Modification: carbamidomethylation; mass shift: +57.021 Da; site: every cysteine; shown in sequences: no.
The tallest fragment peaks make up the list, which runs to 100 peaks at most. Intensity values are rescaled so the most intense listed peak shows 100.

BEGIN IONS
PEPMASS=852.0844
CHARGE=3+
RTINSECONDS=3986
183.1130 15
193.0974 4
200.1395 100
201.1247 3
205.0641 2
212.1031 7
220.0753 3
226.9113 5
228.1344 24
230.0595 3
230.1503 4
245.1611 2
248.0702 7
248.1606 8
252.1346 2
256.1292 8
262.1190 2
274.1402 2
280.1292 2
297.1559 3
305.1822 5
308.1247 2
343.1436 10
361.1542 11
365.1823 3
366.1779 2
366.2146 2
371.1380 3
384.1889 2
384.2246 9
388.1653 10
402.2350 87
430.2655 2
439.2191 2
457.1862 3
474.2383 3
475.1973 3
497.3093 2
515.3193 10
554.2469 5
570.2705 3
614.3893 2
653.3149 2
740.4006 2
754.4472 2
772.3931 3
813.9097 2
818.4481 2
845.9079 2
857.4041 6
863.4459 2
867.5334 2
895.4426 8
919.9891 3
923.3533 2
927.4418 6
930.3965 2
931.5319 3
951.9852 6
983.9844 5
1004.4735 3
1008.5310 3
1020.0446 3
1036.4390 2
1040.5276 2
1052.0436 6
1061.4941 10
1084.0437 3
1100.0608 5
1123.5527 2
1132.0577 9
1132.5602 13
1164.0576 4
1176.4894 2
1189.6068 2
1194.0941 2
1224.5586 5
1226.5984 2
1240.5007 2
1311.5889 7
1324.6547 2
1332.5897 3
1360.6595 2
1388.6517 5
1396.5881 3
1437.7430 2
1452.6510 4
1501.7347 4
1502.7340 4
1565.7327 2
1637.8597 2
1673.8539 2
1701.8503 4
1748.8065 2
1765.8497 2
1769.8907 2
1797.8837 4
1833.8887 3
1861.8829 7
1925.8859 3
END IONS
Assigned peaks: y2+ (248.1606); y3+ (305.1822); y4+ (402.2350); y5+ (515.3193); y6+ (614.3893); y8+ (818.4481); y9+ (931.5319); y14++ (772.3931); y15++ (845.9079); y16++ (927.4418); y17++ (983.9844); y18++ (1040.5276); y19++ (1084.0437); y20++ (1164.0576); b2+ (228.1344); b3+ (388.1653); b4+ (475.1973); y2-H2O+ (230.1503); y4-H2O+ (384.2246); y5-H2O+ (497.3093); y8-CH4SO+ (754.4472); y9-CH4SO+ (867.5334); y15-CH4SO++ (813.9097); y16-CH4SO++ (895.4426); y17-CH4SO++ (951.9852); y18-CH4SO++ (1008.5310); y19-CH4SO++ (1052.0436); y20-CH4SO++ (1132.0577); b3-NH3+ (371.1380); b4-H2O+ (457.1862); b5-H2O+ (570.2705); a2+ (200.1395); int. SL-H2O (183.1130); int. SL (201.1247); int. GM(ox) (205.0641); int. CS-CO (220.0753); int. CS-H2O (230.0595); int. CS (248.0702); int. PGT (256.1292); int. ICS-H2O (343.1436); int. ICS (361.1542); int. ICSL (474.2383); y20-CH4SO++ isotope (1132.5602)
Peptide: NICSLIYM(ox)PRDEDIGM(ox)VLPGTK (confidence 99%)
Mods: oxidation on M8 and oxidation on M16
Mass error: +1.4 ppm
Bond coverage: 14 of 21
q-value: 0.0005
Residues whose order the peaks leave open: N1-I2, P9-D13, G15-M16, T21-K22

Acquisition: Digestion: trypsin. Acquisition: HCD on Orbitrap Exploris 480.